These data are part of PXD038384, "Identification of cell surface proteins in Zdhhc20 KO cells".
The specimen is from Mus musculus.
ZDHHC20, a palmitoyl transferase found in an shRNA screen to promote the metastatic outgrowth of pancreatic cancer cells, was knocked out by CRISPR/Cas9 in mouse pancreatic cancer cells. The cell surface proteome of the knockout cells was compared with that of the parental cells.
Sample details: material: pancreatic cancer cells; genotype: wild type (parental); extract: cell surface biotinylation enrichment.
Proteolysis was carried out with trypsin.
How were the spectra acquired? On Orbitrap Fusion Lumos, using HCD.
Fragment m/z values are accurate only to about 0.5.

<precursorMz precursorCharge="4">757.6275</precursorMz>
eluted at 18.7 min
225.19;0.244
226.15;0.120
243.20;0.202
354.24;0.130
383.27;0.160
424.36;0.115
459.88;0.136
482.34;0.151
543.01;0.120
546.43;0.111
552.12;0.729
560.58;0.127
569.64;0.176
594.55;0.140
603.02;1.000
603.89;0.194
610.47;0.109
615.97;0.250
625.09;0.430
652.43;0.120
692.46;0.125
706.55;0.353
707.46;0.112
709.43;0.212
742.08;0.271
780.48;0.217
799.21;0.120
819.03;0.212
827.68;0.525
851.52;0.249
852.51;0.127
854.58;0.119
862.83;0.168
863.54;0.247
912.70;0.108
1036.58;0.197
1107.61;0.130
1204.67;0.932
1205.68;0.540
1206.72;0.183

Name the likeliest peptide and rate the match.
SHNVNSHAATTQYANGAVPAGQAANIVAHR (99%)

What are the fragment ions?
383.27  y3+
482.34  y4+
709.43  y6+
780.48  y7+
851.52  y8+
1036.58  y10+
1107.61  y11+
1204.67  y12+
603.02  y12++
652.43  y13++
225.19  b2+
424.36  b8++
459.88  b9++
625.09  b12++
706.55  b13++
742.08  b14++
799.21  b15++
827.68  b16++
862.83  b17++
912.70  b18++
692.46  y6-NH3+
552.12  b16+++ or b5+
852.51  y8+ iso1
1205.68  y12+ iso1

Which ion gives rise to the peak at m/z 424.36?
For m/z 424.36, the assignment is b8++: the first 8 residues (SHNVNSHA), charge 2+.

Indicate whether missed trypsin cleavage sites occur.
None were missed.

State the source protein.
Bone morphogenetic protein receptor type-2 (Bmpr2, O35607), residues 813 to 842.